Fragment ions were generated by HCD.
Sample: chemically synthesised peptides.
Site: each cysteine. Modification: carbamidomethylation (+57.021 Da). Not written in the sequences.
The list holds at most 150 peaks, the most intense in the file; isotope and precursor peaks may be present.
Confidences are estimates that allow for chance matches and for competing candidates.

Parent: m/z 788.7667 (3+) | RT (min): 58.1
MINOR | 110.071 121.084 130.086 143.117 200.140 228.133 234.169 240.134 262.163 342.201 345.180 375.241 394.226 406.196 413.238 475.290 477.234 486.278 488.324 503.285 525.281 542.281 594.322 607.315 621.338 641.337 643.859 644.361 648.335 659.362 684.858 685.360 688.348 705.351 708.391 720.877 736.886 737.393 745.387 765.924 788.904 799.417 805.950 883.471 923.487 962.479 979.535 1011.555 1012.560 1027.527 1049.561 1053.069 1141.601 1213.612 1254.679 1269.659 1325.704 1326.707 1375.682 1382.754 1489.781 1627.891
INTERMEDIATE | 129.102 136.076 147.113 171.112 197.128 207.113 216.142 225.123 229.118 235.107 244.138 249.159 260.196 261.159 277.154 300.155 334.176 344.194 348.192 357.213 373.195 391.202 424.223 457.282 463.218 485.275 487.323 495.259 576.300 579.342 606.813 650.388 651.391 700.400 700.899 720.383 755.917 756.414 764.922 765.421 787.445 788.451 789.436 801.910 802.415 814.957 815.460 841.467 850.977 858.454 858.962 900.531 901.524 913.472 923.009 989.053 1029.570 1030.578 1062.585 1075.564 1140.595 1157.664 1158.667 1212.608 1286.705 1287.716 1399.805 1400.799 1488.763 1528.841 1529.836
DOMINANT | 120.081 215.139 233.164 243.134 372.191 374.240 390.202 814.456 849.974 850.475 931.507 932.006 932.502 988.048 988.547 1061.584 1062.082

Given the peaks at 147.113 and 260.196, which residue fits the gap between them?
With a residue mass of 113.084, leucine or isoleucine (L/I) matches the gap of 113.083.

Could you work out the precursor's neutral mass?
A neutral mass of 2363.278 Da follows from (m/z − 1.00728) × 3.

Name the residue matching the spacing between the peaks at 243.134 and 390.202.
It works out to 147.068, which fits phenylalanine (F) (residue mass 147.068).

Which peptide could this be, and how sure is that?
#1 ELFLYAVELEKELHYINLK: very strong

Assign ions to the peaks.
110.071 H immonium, 120.081 F immonium, 121.084 F immonium 13C, 129.102 y1-H2O, 130.086 y1-NH3, 136.076 Y immonium, 143.117 internal-AV-CO, 147.113 y1, 171.112 internal-AV, 200.140 internal-IN-CO, 207.113 internal-YA-CO, 215.139 a2, 216.142 a2 13C, 225.123 b2-H2O, 228.133 internal-IN, 229.118 internal-VE, 233.164 internal-LF-CO, 234.169 internal-LF-CO 13C, 235.107 internal-YA, 243.134 b2, 244.138 b2 13C, 249.159 internal-LY-CO, 260.196 y2, 261.159 internal-LF, 262.163 internal-LF 13C, 277.154 internal-LY, 300.155 internal-AVE, 334.176 internal-YAV, 342.201 internal-VEL, 348.192 internal-LYA, 357.213 y3-NH3, 372.191 b3-H2O, 373.195 b3-H2O 13C, 374.240 y3, 375.241 y3 13C, 390.202 b3, 391.202 b3 13C, 394.226 y6^2, 413.238 internal-AVEL, 424.223 internal-FLY, 463.218 internal-YAVE, 475.290 a4, 485.275 b4-H2O, 486.278 b4-H2O 13C, 487.323 y4, 488.324 y4 13C, 495.259 internal-FLYA, 503.285 b4, 579.342 y9^2, 643.859 y10^2, 644.361 y10^2 13C, 648.335 b5-H2O, 650.388 y5, 651.391 y5 13C, 659.362 b11-H2O^2, 700.400 y11^2, 700.899 y11^2 13C, 737.393 b6, 755.917 y12-H2O^2, 756.414 y12-H2O^2 13C, 764.922 y12^2, 765.421 y12^2 13C, 765.924 y12^2 13C2, 805.950 y13-NH3^2, 814.456 y13^2, 814.957 y13^2 13C, 815.460 y13^2 13C2, 841.467 y14-NH3^2, 849.974 y14^2, 850.475 y14^2 13C, 850.977 y14^2 13C2, 900.531 y7, 931.507 y15^2, 932.006 y15^2 13C, 932.502 y15^2 13C2, 979.535 y16-NH3^2, 988.048 y16^2, 988.547 y16^2 13C, 989.053 y16^2 13C2, 1011.555 y8-H2O, 1012.560 y8-H2O 13C, 1029.570 y8, 1030.578 y8 13C, 1061.584 y17^2, 1062.082 y17^2 13C, 1062.585 y17^2 13C2, 1157.664 y9, 1158.667 y9 13C, 1286.705 y10, 1287.716 y10 13C, 1399.805 y11, 1400.799 y11 13C, 1528.841 y12, 1529.836 y12 13C, 1627.891 y13

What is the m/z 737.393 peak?
m/z 737.393 represents b6, namely the first 6 residues (ELFLYA), charge 1+.

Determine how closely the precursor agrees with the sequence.
Computed m/z 788.7665, giving +0.2 ppm error.